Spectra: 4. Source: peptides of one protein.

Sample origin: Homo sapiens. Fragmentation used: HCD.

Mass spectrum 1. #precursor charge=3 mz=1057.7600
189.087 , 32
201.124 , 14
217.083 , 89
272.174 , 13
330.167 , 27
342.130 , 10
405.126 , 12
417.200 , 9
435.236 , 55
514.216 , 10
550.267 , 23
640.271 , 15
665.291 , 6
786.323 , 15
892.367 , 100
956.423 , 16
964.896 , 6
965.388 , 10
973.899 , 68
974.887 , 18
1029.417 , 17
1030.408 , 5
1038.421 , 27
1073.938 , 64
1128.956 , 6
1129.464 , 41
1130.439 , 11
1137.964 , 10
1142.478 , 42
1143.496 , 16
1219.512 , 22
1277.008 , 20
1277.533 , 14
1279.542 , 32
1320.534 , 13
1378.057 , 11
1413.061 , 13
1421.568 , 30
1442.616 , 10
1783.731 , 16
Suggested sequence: SEISDSDYQAEYPDEYHGEYQDDYPR (confidence 0.99)
Assignments:
ion	m/z
y2	272.17
y3	435.24
y4	550.27
y5	665.29
y7	956.42
y9	1142.48
y10	1279.54
y10^2	640.27
y11	1442.62
y12^2	786.32
y14	1783.73
y14^2	892.37
y15^2	973.90
y16^2	1038.42
y17^2	1073.94
y18^2	1137.96
y19^2	1219.51
y20^2	1277.01
y21^2	1320.53
y22^2	1378.06
y23^2	1421.57
b2	217.08
b3	330.17
b4	417.20
y15-18^2	964.90
y15-17^2	965.39
y16-18^2	1029.42
y18-18^2	1128.96
y18-17^2	1129.46
y23-17^2	1413.06
b5-18	514.22
a2	189.09
int. IS	201.12
int. PDE	342.13
int. SDSD	405.13

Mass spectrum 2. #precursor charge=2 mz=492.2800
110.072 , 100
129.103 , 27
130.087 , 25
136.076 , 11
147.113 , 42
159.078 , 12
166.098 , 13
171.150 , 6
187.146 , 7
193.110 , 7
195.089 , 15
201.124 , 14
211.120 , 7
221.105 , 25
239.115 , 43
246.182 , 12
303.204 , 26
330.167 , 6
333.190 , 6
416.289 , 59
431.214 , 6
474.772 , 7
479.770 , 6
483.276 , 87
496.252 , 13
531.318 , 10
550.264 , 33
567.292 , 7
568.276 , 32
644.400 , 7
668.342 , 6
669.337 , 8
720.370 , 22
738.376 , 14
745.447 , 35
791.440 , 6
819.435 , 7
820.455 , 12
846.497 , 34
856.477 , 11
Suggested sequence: HTTIDIGVK (confidence 0.99)
Assignments:
ion	m/z
y1	147.11
y2	246.18
y3	303.20
y4	416.29
y5	531.32
y6	644.40
y7	745.45
y8	846.50
b2	239.12
b5	568.28
b7	738.38
y1-18	129.10
y1-17	130.09
b2-18	221.11
b5-18	550.26
b7-18	720.37
b8-18	819.44
a2	211.12
precursor-18^2	483.28
int. TID	330.17
int. TTID	431.21
Imm-H	110.07

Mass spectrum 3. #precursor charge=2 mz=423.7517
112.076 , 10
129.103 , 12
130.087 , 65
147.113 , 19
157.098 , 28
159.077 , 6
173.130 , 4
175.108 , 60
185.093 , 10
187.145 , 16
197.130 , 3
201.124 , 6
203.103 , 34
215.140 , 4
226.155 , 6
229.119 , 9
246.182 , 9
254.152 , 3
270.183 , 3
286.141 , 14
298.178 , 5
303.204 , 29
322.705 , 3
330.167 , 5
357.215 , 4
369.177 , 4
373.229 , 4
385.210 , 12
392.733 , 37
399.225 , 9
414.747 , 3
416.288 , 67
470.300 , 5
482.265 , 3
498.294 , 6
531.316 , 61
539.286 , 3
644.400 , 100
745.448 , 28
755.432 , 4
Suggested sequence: TTIDIGVK (confidence 0.99)
Assignments:
ion	m/z
y1	147.11
y2	246.18
y3	303.20
y4	416.29
y5	531.32
y6	644.40
y6^2	322.71
y7	745.45
y7^2	373.23
b2	203.10
y1-18	129.10
y1-17	130.09
b2-18	185.09
b3-18	298.18
a2	175.11
precursor-18^2	414.75
int. GV	157.10
int. TI-28	187.15
int. TI-18	197.13
int. ID-28	201.12
int. TI	215.14
int. ID	229.12
int. IGV	270.18
int. DIG	286.14
int. TID	330.17
int. DIGV	385.21
int. IDIG	399.23

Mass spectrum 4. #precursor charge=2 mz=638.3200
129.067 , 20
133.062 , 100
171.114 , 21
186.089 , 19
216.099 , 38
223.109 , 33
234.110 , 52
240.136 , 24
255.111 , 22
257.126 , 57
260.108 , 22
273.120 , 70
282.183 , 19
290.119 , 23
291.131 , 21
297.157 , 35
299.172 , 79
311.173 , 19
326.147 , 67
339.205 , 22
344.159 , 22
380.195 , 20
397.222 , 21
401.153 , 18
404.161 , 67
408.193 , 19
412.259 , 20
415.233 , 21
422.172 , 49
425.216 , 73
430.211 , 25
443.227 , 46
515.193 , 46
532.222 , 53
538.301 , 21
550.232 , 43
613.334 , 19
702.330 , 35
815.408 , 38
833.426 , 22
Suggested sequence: AGQSVIGLQMGTN (confidence 0.90)
Assignments:
ion	m/z
y1	133.06
y2	234.11
y3	291.13
y4	422.17
y5	550.23
y8	833.43
b2	129.07
b3	257.13
b4	344.16
b5	443.23
b7	613.33
y2-18	216.10
y3-18	273.12
y4-18	404.16
y5-18	532.22
y7-18	702.33
y8-18	815.41
b4-18	326.15
b5-18	425.22
b6-18	538.30
a5	415.23
int. IG	171.11
int. GQ	186.09
int. QM	260.11
int. MGT	290.12
int. GLQ	299.17
int. IGLQ	412.26
int. GLQM	430.21

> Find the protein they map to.
Calponin-3 (CNN3, Q15417).

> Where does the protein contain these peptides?
HTTIDIGVK (135-143), TTIDIGVK (136-143), AGQSVIGLQMGTN (159-171), SEISDSDYQAEYPDEYHGEYQDDYPR (293-318).

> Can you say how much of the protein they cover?
Sequence coverage: 48/329 residues, 15%.